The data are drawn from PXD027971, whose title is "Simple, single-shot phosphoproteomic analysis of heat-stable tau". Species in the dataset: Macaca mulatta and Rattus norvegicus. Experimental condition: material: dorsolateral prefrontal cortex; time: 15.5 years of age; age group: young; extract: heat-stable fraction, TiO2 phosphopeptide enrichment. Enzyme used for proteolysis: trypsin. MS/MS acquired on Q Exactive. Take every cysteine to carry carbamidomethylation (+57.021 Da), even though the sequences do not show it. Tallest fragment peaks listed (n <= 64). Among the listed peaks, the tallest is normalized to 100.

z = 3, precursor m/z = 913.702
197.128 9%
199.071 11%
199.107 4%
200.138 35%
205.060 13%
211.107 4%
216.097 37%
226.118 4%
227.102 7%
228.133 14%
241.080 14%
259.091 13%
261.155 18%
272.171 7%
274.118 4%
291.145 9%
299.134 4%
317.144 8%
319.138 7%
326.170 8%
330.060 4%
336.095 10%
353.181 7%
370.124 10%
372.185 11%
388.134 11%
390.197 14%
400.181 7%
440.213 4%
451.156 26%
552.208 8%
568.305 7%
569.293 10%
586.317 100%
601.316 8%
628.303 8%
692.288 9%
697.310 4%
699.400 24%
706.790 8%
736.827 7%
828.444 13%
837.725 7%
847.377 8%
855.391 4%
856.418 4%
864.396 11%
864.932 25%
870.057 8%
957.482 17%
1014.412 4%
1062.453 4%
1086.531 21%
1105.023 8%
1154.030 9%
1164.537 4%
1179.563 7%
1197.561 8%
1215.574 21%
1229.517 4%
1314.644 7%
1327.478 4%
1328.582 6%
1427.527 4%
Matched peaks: 261.155 [y2] | 390.197 [y3] | 586.317 [y5] | 699.400 [y6] | 828.444 [y7] | 957.482 [y8] | 1086.531 [y9] | 1215.574 [y10] | 1314.644 [y11] | 216.097 [b2] | 317.144 [b3] | 847.377 [b8] | 372.185 [y3-H2O] | 568.305 [y5-H2O] | 569.293 [y5-NH3] | 1197.561 [y10-H2O] | 199.071 [b2-NH3] | 299.134 [b3-H2O] | 400.181 [b4-H2O] | 1327.478 [b12-H3PO4] | 197.128 [internal PV] | 241.080 [internal EE-H2O] | 259.091 [internal EE] | 326.170 [internal PVE] | 370.124 [internal EEE-H2O] | 388.134 [internal EEE] | 440.213 [internal PVEN]
Top candidate: SQTTTGRDS[+79.9663]DT[+79.9663]DVEEEELPVENK [low, 50%] / SQTT[+79.9663]TGRDS[+79.9663]DTDVEEEELPVENK [very low, 15%] / SQTTT[+79.9663]GRDS[+79.9663]DTDVEEEELPVENK [very low, 15%] / SQTT[+79.9663]TGRDSDT[+79.9663]DVEEEELPVENK [very low, 5%]
These differ only in where the modification sits.
Neutral mass: 2738.084 Da